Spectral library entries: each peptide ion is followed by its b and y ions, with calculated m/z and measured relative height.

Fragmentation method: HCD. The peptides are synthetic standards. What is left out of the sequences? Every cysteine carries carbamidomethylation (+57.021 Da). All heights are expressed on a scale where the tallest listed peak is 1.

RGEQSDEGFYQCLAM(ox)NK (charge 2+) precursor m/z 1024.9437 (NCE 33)
147.113 <0.17> [y1]; 214.130 <0.03> [b2]; 261.156 <0.60> [y2]; 343.172 <0.17> [b3]; 408.191 <0.41> [y3]; 430.181 <0.03> [b8^2+]; 471.231 <0.09> [b4]; 479.228 <0.35> [y4];
503.715 <0.09> [b9^2+]; 558.263 <0.07> [b5]; 585.247 <0.18> [b10^2+]; 592.312 <0.09> [y5]; 649.276 <0.09> [b11^2+]; 673.290 <0.80> [b6]; 729.291 <0.32> [b12^2+]; 752.343 <0.09> [y6];
785.833 <0.03> [b13^2+]; 802.333 <0.36> [b7]; 859.354 <0.30> [b8]; 880.402 <0.04> [y7]; 1006.422 <1.00> [b9]; 1043.465 <0.03> [y8]; 1169.486 <0.52> [b10]; 1247.555 <0.03> [y10];
1297.544 <0.59> [b11]; 1457.575 <0.29> [b12]; 1570.659 <0.19> [b13]; 1641.696 <0.31> [b14]

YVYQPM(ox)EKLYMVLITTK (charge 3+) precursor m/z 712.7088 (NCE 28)
147.113 <0.08> [y1]; 248.160 <0.07> [y2]; 263.139 <0.45> [b2]; 349.208 <0.15> [y3]; 426.202 <0.07> [b3]; 462.292 <0.07> [y4]; 554.261 <0.04> [b4]; 575.376 <0.08> [y5];
674.445 <0.06> [y6]; 743.406 <0.02> [y12^2+]; 791.933 <1.00> [y13^2+]; 805.485 <0.10> [y7]; 855.962 <0.02> [y14^2+]; 937.494 <0.69> [y15^2+]; 968.549 <0.11> [y8]; 987.028 <0.10> [y16^2+];
1081.633 <0.06> [y9]; 1582.858 <0.04> [y13]

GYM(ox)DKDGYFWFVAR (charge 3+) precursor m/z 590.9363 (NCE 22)
175.119 <0.03> [y1]; 221.092 <0.08> [b2]; 246.156 <0.09> [y2]; 246.650 <0.08> [y4^2+]; 339.690 <0.29> [y5^2+]; 345.224 <0.37> [y3]; 368.127 <0.03> [b3]; 413.224 <0.21> [y6^2+];
473.684 <0.08> [b8^2+]; 483.154 <0.03> [b4]; 492.293 <1.00> [y4]; 547.218 <0.16> [b9^2+]; 611.249 <0.03> [b5]; 640.258 <0.17> [b10^2+]; 644.827 <0.01> [y10^2+]; 678.372 <0.83> [y5];
702.341 <0.13> [y11^2+]; 713.792 <0.08> [b11^2+]; 775.858 <0.52> [y12^2+]; 783.298 <0.06> [b7]; 825.441 <0.17> [y6]; 946.361 <0.45> [b8]; 1093.430 <0.46> [b9]; 1279.509 <0.04> [b10]

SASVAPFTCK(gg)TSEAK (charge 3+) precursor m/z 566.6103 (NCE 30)
147.113 <0.06> [y1]; 159.076 <0.24> [b2]; 218.150 <0.08> [y2]; 246.108 <0.07> [b3]; 345.177 <0.02> [b4]; 347.193 <0.01> [y3]; 389.209 <0.01> [y6^2+]; 416.214 <0.01> [b5];
434.225 <0.04> [y4]; 469.224 <0.02> [y7^2+]; 519.748 <0.05> [y8^2+]; 535.272 <0.07> [y5]; 593.282 <0.04> [y9^2+]; 632.803 <0.13> [b11^2+]; 641.808 <1.00> [y10^2+]; 677.327 <0.51> [y11^2+];
726.861 <0.02> [y12^2+]; 770.377 <0.06> [y13^2+]; 777.410 <0.05> [y6]; 937.441 <0.08> [y7]; 1038.488 <0.14> [y8]; 1185.557 <0.06> [y9]; 1282.610 <0.10> [y10]; 1353.647 <0.02> [y11]